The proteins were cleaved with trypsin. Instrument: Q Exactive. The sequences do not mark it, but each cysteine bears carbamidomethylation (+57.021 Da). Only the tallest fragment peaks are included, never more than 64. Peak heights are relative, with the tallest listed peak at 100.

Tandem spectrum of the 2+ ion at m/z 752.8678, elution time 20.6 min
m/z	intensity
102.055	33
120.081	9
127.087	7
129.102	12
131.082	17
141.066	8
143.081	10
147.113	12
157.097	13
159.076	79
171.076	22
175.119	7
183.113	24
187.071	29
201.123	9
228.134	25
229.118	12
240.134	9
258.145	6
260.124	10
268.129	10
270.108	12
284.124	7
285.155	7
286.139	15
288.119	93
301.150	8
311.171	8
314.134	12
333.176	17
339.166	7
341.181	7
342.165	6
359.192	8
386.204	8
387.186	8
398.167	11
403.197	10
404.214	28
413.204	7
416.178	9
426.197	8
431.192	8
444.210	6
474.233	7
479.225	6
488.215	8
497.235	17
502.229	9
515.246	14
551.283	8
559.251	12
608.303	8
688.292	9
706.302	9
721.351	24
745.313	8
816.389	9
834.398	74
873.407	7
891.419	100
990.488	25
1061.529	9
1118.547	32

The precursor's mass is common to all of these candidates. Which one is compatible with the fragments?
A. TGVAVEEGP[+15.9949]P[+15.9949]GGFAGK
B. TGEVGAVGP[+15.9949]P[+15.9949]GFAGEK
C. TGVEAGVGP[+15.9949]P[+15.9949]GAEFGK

Which one? B, TGEVGAVGP[+15.9949]P[+15.9949]GFAGEK.

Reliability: 0.90
Peaks accounted for:
147.113 → y1
333.176 → y3
404.214 → y4
551.283 → y5
608.303 → y6
721.351 → y7
834.398 → y8
891.419 → y9
990.488 → y10
1061.529 → y11
1118.547 → y12
159.076 → b2
288.119 → b3
387.186 → b4
444.210 → b5
515.246 → b6
129.102 → y1-H2O
258.145 → y2-H2O
386.204 → y4-H2O
816.389 → y8-H2O
873.407 → y9-H2O
141.066 → b2-H2O
270.108 → b3-H2O
426.197 → b5-H2O
497.235 → b6-H2O
131.082 → a2
260.124 → a3
359.192 → a4
143.081 → GP[+15.9949]-CO internal
157.097 → VG internal
171.076 → GP[+15.9949] internal
187.071 → GE internal
201.123 → EV-CO internal
228.134 → VGA internal
229.118 → EV internal
268.129 → GEV-H2O internal
284.124 → GP[+15.9949]P[+15.9949] internal
285.155 → GAVG internal
286.139 → GEV internal
341.181 → AVGP[+15.9949] internal
431.192 → P[+15.9949]P[+15.9949]GF internal
502.229 → P[+15.9949]P[+15.9949]GFA internal
559.251 → P[+15.9949]P[+15.9949]GFAG internal
102.055 → immonium E
120.081 → immonium F